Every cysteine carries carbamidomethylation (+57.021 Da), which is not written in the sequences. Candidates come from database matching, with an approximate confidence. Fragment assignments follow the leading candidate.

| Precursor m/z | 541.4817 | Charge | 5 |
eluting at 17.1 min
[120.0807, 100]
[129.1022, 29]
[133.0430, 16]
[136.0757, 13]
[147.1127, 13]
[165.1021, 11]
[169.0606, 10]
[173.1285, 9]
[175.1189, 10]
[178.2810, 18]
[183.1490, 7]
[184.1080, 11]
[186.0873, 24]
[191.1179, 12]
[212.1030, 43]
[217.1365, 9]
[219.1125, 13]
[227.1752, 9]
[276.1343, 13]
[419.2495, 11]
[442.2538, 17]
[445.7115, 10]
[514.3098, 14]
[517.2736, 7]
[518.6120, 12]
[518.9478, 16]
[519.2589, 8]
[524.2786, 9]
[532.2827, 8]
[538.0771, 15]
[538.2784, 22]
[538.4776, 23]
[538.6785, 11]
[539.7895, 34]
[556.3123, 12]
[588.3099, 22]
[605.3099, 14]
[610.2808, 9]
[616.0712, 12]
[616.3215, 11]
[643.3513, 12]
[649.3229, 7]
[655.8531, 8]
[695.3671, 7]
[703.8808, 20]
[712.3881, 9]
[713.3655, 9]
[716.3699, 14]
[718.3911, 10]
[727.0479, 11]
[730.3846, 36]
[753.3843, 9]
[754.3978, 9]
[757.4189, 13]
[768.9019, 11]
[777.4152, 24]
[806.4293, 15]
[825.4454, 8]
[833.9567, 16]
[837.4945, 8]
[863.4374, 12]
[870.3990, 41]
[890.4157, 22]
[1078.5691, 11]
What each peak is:
- 147.1127: y1
- 514.3098: y4
- 643.3513: y5
- 730.3846: y6
- 890.4157: y7
- 445.7115: y7^2+
- 649.3229: y10^2+
- 703.8808: b13^2+
- 777.4152: b14^2+
- 518.6120: b14^3+
- 833.9567: b15^2+
- 556.3123: b15^3+
- 129.1022: y1-H2O
- 219.1125: b4-H2O^2+
- 605.3099: b6-H2O
- 695.3671: b13-NH3^2+
- 768.9019: b14-NH3^2+
- 825.4454: b15-NH3^2+
- 538.0771: prec-NH3^5+
- 120.0807: Imm-F
- 133.0430: Imm-C(cam)
- 518.9478: b14^3+ isotope
- 538.2784: prec-NH3^5+ isotope
- 538.4776: prec-NH3^5+ 2nd isotope
- 538.6785: prec-NH3^5+ 3rd isotope
Candidate sequences:
- KDPNAPKRPPSAFFLFCSENRPK, probability 0.90
Modifications: only the fixed ones
Calculated mass: 2702.3751 Da
Intensity explained: 48%
Bonds covered: 8 of 22
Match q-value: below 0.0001
From protein: High mobility group protein B2 (Hmgb2, P30681)
Protein's organism: Mus musculus
Precursor neutral mass: 2702.372 Da
Order not shown by the fragments: K1-F13, N20-P22
Further peaks fit a co-eluting peptide: FAFQAEVNR [z=2] - y1 175.1189, y4 517.2736, y5 588.3099, y6 716.3699, y7 863.4374

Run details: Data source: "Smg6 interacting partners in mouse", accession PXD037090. The sample originates from Mus musculus. Protein cleavage by trypsin. The fragmentation method was HCD, and the measurements were made on LTQ Orbitrap Elite.